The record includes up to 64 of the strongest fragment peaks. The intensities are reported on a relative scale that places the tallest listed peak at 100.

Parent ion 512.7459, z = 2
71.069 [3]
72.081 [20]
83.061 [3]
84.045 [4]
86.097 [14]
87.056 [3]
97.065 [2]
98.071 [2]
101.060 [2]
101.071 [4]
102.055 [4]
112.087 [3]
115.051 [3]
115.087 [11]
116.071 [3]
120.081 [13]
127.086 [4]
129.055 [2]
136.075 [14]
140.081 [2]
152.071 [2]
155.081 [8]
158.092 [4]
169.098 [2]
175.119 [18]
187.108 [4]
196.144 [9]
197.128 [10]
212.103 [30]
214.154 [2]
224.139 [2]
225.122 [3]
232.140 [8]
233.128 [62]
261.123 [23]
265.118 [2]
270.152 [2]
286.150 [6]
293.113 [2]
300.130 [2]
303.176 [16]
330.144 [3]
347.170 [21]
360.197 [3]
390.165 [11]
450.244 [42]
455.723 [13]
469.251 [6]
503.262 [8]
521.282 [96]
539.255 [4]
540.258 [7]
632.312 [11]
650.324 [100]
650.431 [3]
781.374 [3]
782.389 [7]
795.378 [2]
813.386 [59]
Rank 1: GGPYEAFAGR [very high]
PTMs: none
Error: -0.1 ppm
Share of listed intensity explained: 80%
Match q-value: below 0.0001
Protein: Cytochrome b5 heme-binding domain-containing protein (CHLRE_13g571450v5, A0A2K3CZN1)
Stretches of unproven order: none
Ions assigned: 84.045: immonium E-H2O, 87.056: a2, 102.055: immonium E, 112.087: immonium R-NH3, 115.051: b2, 120.081: immonium F, 127.086: internal-GP-CO, 136.075: immonium Y, 155.081: internal-GP, 158.092: y1-NH3, 175.119: y1, 212.103: b3, 232.140: y2, 233.128: internal-PY-CO, 261.123: internal-PY, 265.118: internal-YE-CO, 286.150: y3-NH3, 293.113: internal-YE, 303.176: y3, 347.170: internal-AFAG, 390.165: internal-PYE, 450.244: y4, 455.723: y8++, 521.282: y5, 632.312: y6-H2O, 650.324: y6, 795.378: y7-H2O, 813.386: y7

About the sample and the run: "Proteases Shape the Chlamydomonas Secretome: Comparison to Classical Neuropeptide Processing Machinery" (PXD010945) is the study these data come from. The sample was obtained from Chlamydomonas reinhardtii. The sample: material: soluble secretome of mating gametes; extract: SDS-PAGE gel slice, tryptic digest. Protease used: trypsin. Instrument: Orbitrap Fusion.